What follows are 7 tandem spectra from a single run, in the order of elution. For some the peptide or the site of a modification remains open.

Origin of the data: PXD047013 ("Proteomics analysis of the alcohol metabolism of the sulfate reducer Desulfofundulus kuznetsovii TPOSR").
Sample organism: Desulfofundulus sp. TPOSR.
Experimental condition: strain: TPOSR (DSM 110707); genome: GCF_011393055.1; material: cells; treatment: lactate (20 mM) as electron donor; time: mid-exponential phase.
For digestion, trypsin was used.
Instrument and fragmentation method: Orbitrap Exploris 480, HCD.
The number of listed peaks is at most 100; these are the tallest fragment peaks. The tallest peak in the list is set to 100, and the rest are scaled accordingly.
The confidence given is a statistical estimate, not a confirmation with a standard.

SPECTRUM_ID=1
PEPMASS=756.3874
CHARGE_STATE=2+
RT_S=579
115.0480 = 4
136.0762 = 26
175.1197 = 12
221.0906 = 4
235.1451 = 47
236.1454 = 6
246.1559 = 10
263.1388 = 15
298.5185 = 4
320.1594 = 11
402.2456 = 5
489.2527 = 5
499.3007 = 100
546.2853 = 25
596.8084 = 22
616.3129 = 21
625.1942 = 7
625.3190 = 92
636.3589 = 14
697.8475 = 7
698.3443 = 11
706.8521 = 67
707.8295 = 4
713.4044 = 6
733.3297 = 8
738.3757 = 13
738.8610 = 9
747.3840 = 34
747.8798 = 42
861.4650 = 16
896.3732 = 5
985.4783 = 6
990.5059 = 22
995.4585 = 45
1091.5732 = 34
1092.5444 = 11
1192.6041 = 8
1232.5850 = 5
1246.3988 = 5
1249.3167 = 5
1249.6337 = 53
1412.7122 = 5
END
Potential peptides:
* VYGTTED[Dehydrated]KHPGVAR (confidence 85%)
PTMs: dehydration on D7
Error: +4.9 ppm
Backbone bonds with an ion: 11 of 13
Labelled peaks: 175.1197 [y1], 246.1559 [y2], 402.2456 [y4], 499.3007 [y5], 636.3589 [y6], 861.4650 [y8], 990.5059 [y9], 1091.5732 [y10], 546.2853 [y10 2+], 1192.6041 [y11], 596.8084 [y11 2+], 1249.6337 [y12], 625.3190 [y12 2+], 1412.7122 [y13], 706.8521 [y13 2+], 263.1388 [b2], 320.1594 [b3], 1232.5850 [y12-NH3], 616.3129 [y12-H2O 2+], 697.8475 [y13-H2O 2+], 698.3443 [y13-NH3 2+], 995.4585 [b9-H2O], 235.1451 [a2], 747.3840 [prec-H2O 2+], 747.8798 [prec-NH3 2+], 221.0906 [internal YG], 136.0762 [imm Y]

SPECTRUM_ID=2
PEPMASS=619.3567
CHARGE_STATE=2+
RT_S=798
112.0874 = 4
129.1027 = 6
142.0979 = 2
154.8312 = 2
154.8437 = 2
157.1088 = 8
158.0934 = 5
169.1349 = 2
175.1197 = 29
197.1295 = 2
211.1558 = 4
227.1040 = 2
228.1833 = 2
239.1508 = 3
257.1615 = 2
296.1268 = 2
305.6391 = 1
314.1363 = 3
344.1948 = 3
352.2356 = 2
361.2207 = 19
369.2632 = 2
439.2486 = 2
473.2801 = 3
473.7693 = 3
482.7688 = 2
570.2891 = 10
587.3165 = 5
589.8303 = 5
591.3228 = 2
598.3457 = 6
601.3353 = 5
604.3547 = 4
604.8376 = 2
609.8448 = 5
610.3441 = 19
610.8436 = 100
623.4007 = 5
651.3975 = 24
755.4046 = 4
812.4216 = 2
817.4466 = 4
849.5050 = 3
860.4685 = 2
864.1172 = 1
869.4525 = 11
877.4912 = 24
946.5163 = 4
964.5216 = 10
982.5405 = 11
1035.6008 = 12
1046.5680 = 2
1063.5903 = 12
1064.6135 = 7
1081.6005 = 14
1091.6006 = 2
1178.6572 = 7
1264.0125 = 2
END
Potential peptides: no peptide assigned

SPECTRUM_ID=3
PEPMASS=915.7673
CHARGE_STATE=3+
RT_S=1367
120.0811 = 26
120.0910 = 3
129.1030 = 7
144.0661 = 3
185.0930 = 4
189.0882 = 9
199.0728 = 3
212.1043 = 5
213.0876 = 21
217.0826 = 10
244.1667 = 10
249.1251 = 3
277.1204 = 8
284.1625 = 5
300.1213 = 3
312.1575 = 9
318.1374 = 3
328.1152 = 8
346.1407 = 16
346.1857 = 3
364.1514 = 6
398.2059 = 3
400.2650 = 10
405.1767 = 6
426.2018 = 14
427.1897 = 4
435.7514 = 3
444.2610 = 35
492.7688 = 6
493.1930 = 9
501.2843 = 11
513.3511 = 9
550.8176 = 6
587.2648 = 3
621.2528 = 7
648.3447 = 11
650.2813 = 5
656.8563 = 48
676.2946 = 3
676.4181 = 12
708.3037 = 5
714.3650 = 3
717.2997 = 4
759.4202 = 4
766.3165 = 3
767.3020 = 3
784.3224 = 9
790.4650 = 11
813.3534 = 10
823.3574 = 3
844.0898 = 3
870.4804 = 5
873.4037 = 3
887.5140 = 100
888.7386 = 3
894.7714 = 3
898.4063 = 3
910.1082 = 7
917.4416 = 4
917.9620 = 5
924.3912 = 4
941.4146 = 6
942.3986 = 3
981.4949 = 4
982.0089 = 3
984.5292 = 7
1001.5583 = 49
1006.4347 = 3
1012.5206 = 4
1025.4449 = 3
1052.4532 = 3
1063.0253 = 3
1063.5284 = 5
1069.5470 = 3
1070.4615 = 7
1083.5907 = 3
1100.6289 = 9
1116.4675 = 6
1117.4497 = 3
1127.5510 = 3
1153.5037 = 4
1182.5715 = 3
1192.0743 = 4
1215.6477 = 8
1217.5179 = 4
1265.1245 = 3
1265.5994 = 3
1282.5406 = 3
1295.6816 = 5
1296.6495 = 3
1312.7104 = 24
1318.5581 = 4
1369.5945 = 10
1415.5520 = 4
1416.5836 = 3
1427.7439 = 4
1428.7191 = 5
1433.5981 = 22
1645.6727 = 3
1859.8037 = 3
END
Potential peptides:
* DTFEQYKGM[Oxidation]TTDPDVNPNYIRPK (confidence 99%)
PTMs: oxidation on M9
Error: +1.8 ppm
Backbone bonds with an ion: 19 of 22
Labelled peaks: 244.1667 [y2], 400.2650 [y3], 513.3511 [y4], 676.4181 [y5], 790.4650 [y6], 887.5140 [y7], 444.2610 [y7 2+], 1001.5583 [y8], 501.2843 [y8 2+], 1100.6289 [y9], 550.8176 [y9 2+], 1215.6477 [y10], 1312.7104 [y11], 656.8563 [y11 2+], 1427.7439 [y12], 714.3650 [y12 2+], 917.4416 [y16 2+], 981.4949 [y17 2+], 1063.0253 [y18 2+], 1265.1245 [y21 2+], 217.0826 [b2], 364.1514 [b3], 493.1930 [b4], 621.2528 [b5], 784.3224 [b6], 1116.4675 [b9], 1217.5179 [b10], 1318.5581 [b11], 1433.5981 [b12], 717.2997 [b12 2+], 1645.6727 [b14], 129.1030 [y1-H2O], 870.4804 [y7-NH3], 435.7514 [y7-NH3 2+], 984.5292 [y8-NH3], 492.7688 [y8-NH3 2+], 1083.5907 [y9-NH3], 1295.6816 [y11-NH3], 648.3447 [y11-NH3 2+], 1182.5715 [y20-H2O 2+], 199.0728 [b2-H2O], 346.1407 [b3-H2O], 766.3165 [b6-H2O], 767.3020 [b6-NH3], 1369.5945 [b12-CH4SO], 1416.5836 [b12-NH3], 708.3037 [b12-H2O 2+], 189.0882 [a2], 910.1082 [prec-NH3 3+], 185.0930 [internal DP-CO], 212.1043 [internal NP], 213.0876 [internal DP], 249.1251 [internal TF], 277.1204 [internal FE], 312.1575 [internal PDV], 328.1152 [internal DPD], 405.1767 [internal FEQ], 426.2018 [internal PDVN], 120.0811 [imm F], 1063.5284 [y18 2+ isotope]

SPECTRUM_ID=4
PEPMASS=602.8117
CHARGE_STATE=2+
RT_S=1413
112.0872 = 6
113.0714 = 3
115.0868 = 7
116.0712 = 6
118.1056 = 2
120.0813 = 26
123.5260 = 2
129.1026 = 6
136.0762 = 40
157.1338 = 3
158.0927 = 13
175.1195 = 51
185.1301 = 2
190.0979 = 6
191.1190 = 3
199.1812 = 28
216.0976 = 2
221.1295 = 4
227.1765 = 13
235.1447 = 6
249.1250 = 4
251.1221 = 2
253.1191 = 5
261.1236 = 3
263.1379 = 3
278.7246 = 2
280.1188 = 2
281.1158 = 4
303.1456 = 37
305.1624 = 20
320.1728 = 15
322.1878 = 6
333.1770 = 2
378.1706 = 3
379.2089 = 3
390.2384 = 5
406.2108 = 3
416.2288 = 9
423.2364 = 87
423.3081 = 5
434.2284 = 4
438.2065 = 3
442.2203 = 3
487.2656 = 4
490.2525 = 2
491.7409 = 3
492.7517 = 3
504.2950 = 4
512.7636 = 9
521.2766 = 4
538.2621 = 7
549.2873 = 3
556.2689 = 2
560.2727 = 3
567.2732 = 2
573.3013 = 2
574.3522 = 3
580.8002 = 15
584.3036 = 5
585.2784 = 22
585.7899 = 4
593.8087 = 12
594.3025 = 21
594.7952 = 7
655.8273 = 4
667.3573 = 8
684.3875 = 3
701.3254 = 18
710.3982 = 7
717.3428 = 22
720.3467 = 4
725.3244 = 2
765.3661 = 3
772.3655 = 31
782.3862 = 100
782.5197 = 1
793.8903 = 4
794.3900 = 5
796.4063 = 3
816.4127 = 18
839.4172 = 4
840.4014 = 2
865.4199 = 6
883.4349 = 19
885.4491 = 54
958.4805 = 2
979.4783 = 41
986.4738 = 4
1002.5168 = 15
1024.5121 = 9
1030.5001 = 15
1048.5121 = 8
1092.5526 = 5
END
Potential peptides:
* YRLAYDTFR (confidence 99%)
PTMs: none
Error: +4.3 ppm
Backbone bonds with an ion: 8 of 8
Labelled peaks: 175.1195 [y1], 322.1878 [y2], 423.2364 [y3], 538.2621 [y4], 701.3254 [y5], 772.3655 [y6], 885.4491 [y7], 521.2766 [y8 2+], 320.1728 [b2], 504.2950 [b4], 667.3573 [b5], 782.3862 [b6], 883.4349 [b7], 442.2203 [b7 2+], 1030.5001 [b8], 158.0927 [y1-NH3], 305.1624 [y2-NH3], 406.2108 [y3-NH3], 261.1236 [y4-NH3 2+], 378.1706 [y6-NH3 2+], 512.7636 [y8-NH3 2+], 303.1456 [b2-NH3], 416.2288 [b3-NH3], 487.2656 [b4-NH3], 765.3661 [b6-NH3], 865.4199 [b7-H2O], 593.8087 [prec-H2O 2+], 594.3025 [prec-NH3 2+], 157.1338 [internal LA-CO], 185.1301 [internal LA], 221.1295 [internal TF-CO], 249.1250 [internal TF], 112.0872 [imm R-NH3], 120.0813 [imm F], 136.0762 [imm Y]

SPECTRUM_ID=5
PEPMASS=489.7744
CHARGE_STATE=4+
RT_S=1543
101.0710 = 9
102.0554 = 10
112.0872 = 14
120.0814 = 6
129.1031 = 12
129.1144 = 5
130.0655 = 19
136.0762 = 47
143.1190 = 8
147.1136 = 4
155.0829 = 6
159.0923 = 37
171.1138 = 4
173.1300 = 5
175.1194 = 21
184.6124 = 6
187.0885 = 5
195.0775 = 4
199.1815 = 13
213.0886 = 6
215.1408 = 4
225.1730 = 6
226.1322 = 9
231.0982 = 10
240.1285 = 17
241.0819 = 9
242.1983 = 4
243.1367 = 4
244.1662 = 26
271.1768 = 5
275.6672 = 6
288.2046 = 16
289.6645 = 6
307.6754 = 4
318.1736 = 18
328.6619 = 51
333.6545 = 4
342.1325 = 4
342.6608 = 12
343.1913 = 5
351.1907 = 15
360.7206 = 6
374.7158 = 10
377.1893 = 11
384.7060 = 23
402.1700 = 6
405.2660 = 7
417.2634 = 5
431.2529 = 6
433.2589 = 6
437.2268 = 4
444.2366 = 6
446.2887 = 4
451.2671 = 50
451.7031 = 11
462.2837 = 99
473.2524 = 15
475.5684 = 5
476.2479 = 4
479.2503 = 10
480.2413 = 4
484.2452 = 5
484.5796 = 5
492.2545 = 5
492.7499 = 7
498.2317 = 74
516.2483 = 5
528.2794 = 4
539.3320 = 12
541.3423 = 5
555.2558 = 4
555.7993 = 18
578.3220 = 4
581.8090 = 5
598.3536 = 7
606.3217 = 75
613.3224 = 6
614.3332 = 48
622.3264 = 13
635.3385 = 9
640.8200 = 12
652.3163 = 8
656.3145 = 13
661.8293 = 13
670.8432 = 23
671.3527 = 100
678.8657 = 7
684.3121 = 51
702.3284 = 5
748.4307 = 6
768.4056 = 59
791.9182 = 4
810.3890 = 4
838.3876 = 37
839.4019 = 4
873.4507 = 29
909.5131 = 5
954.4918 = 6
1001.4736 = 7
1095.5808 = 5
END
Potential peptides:
* RGHQVGILDADIT[Dehydrated]GPSIPK (confidence 70%)
* RGHQVGILDAD[Dehydrated]ITGPSIPK (confidence 10%)
The peaks do not settle the modification site.
Labelled peaks (top candidate): 147.1136 [y1], 244.1662 [y2], 541.3423 [y5], 271.1768 [y5 2+], 598.3536 [y6], 909.5131 [y9], 1095.5808 [y11], 351.1907 [b3], 479.2503 [b4], 240.1285 [b4 2+], 578.3220 [b5], 289.6645 [b5 2+], 635.3385 [b6], 318.1736 [b6 2+], 748.4307 [b7], 374.7158 [b7 2+], 431.2529 [b8 2+], 581.8090 [b11 2+], 129.1031 [y1-H2O], 671.3527 [b13-NH3 2+], 791.9182 [b16-NH3 2+], 129.1144 [a1], 101.0710 [imm Q], 112.0872 [imm R-NH3]

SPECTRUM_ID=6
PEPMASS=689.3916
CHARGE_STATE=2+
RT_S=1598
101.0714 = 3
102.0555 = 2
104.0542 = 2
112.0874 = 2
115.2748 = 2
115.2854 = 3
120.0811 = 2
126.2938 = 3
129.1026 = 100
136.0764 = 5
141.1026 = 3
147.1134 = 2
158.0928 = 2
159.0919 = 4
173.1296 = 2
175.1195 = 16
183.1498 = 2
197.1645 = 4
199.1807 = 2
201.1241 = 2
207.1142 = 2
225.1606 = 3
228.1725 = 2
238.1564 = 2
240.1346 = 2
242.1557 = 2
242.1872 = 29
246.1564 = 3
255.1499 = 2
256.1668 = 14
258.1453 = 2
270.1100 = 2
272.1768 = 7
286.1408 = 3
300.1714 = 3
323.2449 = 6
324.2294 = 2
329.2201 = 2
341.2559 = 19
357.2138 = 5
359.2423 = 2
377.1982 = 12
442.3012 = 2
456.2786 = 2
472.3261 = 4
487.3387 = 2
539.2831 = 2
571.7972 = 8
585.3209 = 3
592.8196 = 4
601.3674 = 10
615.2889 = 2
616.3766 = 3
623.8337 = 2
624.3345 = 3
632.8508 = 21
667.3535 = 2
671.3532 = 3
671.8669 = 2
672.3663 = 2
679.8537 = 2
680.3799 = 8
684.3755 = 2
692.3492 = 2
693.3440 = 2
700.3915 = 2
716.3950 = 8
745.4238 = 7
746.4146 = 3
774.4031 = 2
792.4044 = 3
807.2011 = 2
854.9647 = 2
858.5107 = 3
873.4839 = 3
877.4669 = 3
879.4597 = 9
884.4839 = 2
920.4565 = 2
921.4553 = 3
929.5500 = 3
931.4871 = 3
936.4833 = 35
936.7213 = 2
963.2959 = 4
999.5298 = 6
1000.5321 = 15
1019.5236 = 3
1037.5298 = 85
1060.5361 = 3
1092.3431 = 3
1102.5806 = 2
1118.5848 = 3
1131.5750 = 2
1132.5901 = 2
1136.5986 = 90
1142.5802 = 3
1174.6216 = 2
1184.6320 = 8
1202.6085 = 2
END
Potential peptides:
* LKVTGYDELLAR (confidence 99%)
PTMs: none
Error: +1.7 ppm
Backbone bonds with an ion: 11 of 11
Labelled peaks: 175.1195 [y1], 246.1564 [y2], 359.2423 [y3], 472.3261 [y4], 601.3674 [y5], 716.3950 [y6], 879.4597 [y7], 936.4833 [y8], 1037.5298 [y9], 1136.5986 [y10], 632.8508 [y11 2+], 242.1872 [b2], 341.2559 [b3], 442.3012 [b4], 158.0928 [y1-NH3], 1118.5848 [y10-H2O], 624.3345 [y11-NH3 2+], 225.1606 [b2-NH3], 323.2449 [b3-H2O], 324.2294 [b3-NH3], 173.1296 [internal VT-CO], 201.1241 [internal VT], 228.1725 [internal KV], 240.1346 [internal VTG-H2O], 258.1453 [internal VTG], 329.2201 [internal KVT], 102.0555 [imm E], 112.0874 [imm R-NH3], 136.0764 [imm Y]

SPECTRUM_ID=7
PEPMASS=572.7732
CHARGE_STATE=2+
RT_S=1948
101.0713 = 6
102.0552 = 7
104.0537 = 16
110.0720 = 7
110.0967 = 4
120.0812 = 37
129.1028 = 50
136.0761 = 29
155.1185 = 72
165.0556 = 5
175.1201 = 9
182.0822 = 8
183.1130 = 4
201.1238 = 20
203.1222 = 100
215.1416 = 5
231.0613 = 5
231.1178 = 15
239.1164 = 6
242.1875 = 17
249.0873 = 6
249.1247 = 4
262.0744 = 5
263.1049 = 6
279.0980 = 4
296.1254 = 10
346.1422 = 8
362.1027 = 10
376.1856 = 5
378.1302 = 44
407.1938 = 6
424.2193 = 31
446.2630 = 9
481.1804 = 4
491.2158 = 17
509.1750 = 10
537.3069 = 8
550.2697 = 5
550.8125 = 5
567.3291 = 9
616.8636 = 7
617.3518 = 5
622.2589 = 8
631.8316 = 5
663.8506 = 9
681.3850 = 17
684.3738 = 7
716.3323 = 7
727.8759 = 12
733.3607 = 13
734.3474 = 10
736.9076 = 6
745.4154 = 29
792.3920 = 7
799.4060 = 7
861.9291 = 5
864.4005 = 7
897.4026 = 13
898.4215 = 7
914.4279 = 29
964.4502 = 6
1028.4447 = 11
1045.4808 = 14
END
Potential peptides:
* VMDDFLKNY (confidence 99%)
PTMs: none
Error: +4.2 ppm
Backbone bonds with an ion: 8 of 8
Labelled peaks: 182.0822 [y1], 296.1254 [y2], 424.2193 [y3], 537.3069 [y4], 684.3738 [y5], 799.4060 [y6], 914.4279 [y7], 1045.4808 [y8], 231.1178 [b2], 346.1422 [b3], 279.0980 [y2-NH3], 407.1938 [y3-NH3], 897.4026 [y7-NH3], 1028.4447 [y8-NH3], 203.1222 [a2], 231.0613 [internal DD], 242.1875 [internal LK], 263.1049 [internal DF], 362.1027 [internal MDD], 376.1856 [internal DFL], 378.1302 [internal DDF], 491.2158 [internal DDFL], 509.1750 [internal MDDF], 104.0537 [imm M], 120.0812 [imm F], 136.0761 [imm Y]